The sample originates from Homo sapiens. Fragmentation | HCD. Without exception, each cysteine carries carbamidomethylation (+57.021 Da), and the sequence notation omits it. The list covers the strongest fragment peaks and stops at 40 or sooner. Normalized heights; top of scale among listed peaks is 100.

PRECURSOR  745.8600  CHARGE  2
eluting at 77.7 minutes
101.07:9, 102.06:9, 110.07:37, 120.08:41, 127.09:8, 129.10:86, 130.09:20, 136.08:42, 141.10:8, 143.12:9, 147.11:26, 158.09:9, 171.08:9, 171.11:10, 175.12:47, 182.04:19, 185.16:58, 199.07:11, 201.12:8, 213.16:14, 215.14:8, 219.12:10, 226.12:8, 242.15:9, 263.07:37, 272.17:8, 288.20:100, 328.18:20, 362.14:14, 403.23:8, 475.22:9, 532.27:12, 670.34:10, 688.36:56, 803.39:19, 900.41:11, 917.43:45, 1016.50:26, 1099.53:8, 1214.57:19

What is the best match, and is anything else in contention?
LVDM[+15.9949]VNDGVEDLR [0.99]

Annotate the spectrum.
175.12 -> y(1), 288.20 -> y(2), 403.23 -> y(3), 532.27 -> y(4), 688.36 -> y(6), 803.39 -> y(7), 917.43 -> y(8), 1016.50 -> y(9), 213.16 -> b(2), 328.18 -> b(3), 475.22 -> b(4), 158.09 -> y(1)-NH3, 900.41 -> y(8)-NH3, 1214.57 -> y(11)-CH4SO, 185.16 -> a(2), 263.07 -> int(DM[+15.9949]), 362.14 -> int(VDM[+15.9949]), 102.06 -> imm. E